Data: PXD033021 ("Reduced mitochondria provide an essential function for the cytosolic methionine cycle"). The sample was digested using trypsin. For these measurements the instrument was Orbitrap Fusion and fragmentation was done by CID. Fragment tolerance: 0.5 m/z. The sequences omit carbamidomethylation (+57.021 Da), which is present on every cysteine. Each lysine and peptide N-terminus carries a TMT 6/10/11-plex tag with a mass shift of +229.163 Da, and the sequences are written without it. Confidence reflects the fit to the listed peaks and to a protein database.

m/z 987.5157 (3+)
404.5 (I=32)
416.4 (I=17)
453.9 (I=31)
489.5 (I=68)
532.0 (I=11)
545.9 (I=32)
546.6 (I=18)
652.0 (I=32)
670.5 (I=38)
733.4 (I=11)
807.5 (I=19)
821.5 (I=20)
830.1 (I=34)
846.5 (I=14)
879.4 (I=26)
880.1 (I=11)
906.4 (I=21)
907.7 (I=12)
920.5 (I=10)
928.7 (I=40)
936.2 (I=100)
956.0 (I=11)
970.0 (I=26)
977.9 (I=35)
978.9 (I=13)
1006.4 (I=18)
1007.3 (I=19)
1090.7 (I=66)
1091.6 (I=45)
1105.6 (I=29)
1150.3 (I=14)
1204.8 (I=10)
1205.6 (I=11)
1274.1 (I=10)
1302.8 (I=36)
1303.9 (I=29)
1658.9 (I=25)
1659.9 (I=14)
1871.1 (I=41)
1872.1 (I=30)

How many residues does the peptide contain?
Residues: 25.

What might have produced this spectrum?
1. LQAQHVALPDPNQDVVCLAMDAVAR (confident)

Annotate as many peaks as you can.
404.5 (b(5)++) | 416.4 (y(4)) | 453.9 (b(6)++) | 489.5 (b(7)++) | 545.9 (b(8)++) | 652.0 (b(10)++) | 670.5 (b(4)) | 733.4 (y(7)) | 807.5 (b(5)) | 830.1 (y(15)++) | 846.5 (y(8)) | 879.4 (b(14)++) | 928.7 (b(15)++) | 936.2 (y(17)++) | 977.9 (b(16)++) | 1006.4 (y(9)) | 1090.7 (b(8)) | 1091.6 (b(8) 13C) | 1105.6 (y(10)) | 1150.3 (b(19)++) | 1204.8 (y(11)) | 1302.8 (b(10)) | 1303.9 (b(10) 13C) | 1658.9 (y(15)) | 1659.9 (y(15) 13C) | 1871.1 (y(17)) | 1872.1 (y(17) 13C)

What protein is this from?
Narbonolide/10-deoxymethynolide synthase PikA1 (PAPYR_8948, A0ABQ8U9J5), residues 7314 to 7338.

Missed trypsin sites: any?
None were missed.

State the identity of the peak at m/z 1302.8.
For m/z 1302.8, the assignment is b(10): the first 10 residues (LQAQHVALPD), charge 1+.